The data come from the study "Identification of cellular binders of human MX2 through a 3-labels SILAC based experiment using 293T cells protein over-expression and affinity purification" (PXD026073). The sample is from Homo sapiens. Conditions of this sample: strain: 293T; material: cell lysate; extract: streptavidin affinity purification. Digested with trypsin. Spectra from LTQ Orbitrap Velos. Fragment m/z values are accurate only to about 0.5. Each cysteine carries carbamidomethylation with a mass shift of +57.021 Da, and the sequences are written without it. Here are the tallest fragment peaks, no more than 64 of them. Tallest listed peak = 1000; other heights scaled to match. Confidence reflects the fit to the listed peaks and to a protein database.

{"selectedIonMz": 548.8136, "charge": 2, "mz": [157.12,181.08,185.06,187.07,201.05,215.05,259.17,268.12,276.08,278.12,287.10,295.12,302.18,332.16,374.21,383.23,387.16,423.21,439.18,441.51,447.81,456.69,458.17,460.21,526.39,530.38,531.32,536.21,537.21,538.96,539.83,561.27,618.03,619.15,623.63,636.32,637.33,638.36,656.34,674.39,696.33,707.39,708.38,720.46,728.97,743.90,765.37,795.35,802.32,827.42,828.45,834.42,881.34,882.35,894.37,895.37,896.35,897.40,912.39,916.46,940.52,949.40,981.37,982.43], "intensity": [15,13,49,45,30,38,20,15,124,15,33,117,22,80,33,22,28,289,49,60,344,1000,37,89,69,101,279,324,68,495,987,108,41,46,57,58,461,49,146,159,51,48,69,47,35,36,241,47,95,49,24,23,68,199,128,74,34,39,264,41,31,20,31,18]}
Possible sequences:
1. AIFQTIQNR[Label:13C(6)] (99%)
Molecular formula: C42[13C]6H79N15O14; Calculated monoisotopic mass: 1095.6132 Da; Precursor mass error: -0.5 ppm; Cleavages seen: 7 of 8; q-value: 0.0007; Neutral mass: 1095.613 Da
Matched peaks:
mz,ion
456.69,y7++
539.83,prec-H2O++
637.33,y5+
447.81,y7-H2O++
536.21,y4+
423.21,y3+
912.39,y7+
765.37,y6+
674.39,b6+
656.34,b6-H2O+
894.37,y7-H2O+
295.12,y2+
561.27,b5+
802.32,b7+
460.21,b4+
332.16,b3+
537.21,y4+ isotope
638.36,y5+ isotope
185.06,b2+
916.46,b8+
383.23,y6++
157.12,a2+
278.12,y2-NH3+
181.08,y1+